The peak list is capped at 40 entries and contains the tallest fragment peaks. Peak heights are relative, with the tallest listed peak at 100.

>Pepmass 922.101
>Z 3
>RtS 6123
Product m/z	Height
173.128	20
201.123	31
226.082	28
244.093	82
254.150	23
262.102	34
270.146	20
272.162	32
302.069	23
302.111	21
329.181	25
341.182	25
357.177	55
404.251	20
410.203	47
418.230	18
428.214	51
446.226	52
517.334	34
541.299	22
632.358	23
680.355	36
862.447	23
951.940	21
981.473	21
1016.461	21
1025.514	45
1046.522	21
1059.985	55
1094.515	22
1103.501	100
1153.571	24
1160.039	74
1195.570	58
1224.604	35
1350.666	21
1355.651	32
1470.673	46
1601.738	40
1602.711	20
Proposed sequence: SSSLALSSETSLMDMAQYTEDLKEK
ID confidence: 0.99
PTMs: none | Chemical formula: C115H190N28O46S2 | Calculated mass: 2763.2830 Da | Intensity explained: 78% | Backbone bonds with an ion: 17 of 24 | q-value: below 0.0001 | Order taken from the database: T10-L12, T19-E20, K23-K25
Assignments:
404.25 y3 +KEK
517.33 y4 +L
632.36 y5 +D
862.45 y7 +TE
1025.51 y8 +Y
1153.57 y9 +Q
1224.60 y10 +A
1355.65 y11 +M
1470.67 y12 +D
1601.74 y13 +M
951.94 y16++ +TSL
1016.46 y17++ +E
1059.99 y18++ +S
1103.50 y19++ +S
1160.04 y20++ +L
1195.57 y21++ +A
262.10 b3 +SSS
446.23 b5 +LA
1094.52 y19-H2O++
244.09 b3-H2O
357.18 b4-H2O
428.21 b5-H2O
541.30 b6-H2O
418.23 a5
173.13 SL-CO internal
201.12 SL internal
254.15 SLA-H2O internal
272.16 SLA internal

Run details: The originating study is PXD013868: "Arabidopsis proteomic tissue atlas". This sample is of Arabidopsis thaliana origin. Sample details: strain: Columbia-0; genotype: wild type. Digestion was done with trypsin. Which instrument and fragmentation? Q Exactive HF and HCD.